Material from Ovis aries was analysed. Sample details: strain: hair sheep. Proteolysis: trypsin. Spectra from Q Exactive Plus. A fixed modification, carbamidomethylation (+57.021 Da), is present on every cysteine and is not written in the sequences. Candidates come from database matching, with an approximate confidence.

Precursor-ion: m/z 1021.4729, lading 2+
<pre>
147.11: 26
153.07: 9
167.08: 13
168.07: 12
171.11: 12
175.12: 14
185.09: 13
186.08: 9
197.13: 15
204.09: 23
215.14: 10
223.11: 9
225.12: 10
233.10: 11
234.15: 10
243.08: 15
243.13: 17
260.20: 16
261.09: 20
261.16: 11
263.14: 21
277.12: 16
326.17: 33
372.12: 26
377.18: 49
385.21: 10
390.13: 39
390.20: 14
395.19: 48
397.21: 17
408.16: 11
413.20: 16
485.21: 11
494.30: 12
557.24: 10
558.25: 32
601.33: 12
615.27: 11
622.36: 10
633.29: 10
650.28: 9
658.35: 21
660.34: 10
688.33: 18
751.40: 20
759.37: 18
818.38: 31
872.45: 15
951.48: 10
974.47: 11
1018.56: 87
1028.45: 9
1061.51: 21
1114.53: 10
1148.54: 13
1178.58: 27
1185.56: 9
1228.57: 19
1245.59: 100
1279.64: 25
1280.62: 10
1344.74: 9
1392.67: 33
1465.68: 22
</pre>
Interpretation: EMELFFPSSGVCGPANTAK
Conf.: 0.99
Could also be: none found
PTMs: only the fixed ones | Cleavages seen: 11 of 18
Fragment assignments:
<pre>
147.11: 26 [y1]
153.07: 9 [none]
167.08: 13 [none]
168.07: 12 [none]
171.11: 12 [none]
175.12: 14 [none]
185.09: 13 [none]
186.08: 9 [none]
197.13: 15 [none]
204.09: 23 [none]
215.14: 10 [none]
223.11: 9 [none]
225.12: 10 [none]
233.10: 11 [a2]
234.15: 10 [none]
243.08: 15 [b2-H2O]
243.13: 17 [none]
260.20: 16 [none]
261.09: 20 [b2]
261.16: 11 [none]
263.14: 21 [none]
277.12: 16 [none]
326.17: 33 [none]
372.12: 26 [b3-H2O]
377.18: 49 [none]
385.21: 10 [none]
390.13: 39 [b3]
390.20: 14 [internal-ELF]
395.19: 48 [none]
397.21: 17 [none]
408.16: 11 [none]
413.20: 16 [none]
485.21: 11 [b4-H2O]
494.30: 12 [none]
557.24: 10 [none]
558.25: 32 [none]
601.33: 12 [y6]
615.27: 11 [none]
622.36: 10 [none]
633.29: 10 [none]
650.28: 9 [none]
658.35: 21 [y7]
660.34: 10 [none]
688.33: 18 [y14-NH3++]
751.40: 20 [none]
759.37: 18 [none]
818.38: 31 [y8]
872.45: 15 [none]
951.48: 10 [none]
974.47: 11 [y10]
1018.56: 87 [none]
1028.45: 9 [none]
1061.51: 21 [y11]
1114.53: 10 [none]
1148.54: 13 [y12]
1178.58: 27 [none]
1185.56: 9 [none]
1228.57: 19 [y13-NH3]
1245.59: 100 [y13]
1279.64: 25 [none]
1280.62: 10 [none]
1344.74: 9 [none]
1392.67: 33 [y14]
1465.68: 22 [none]
</pre>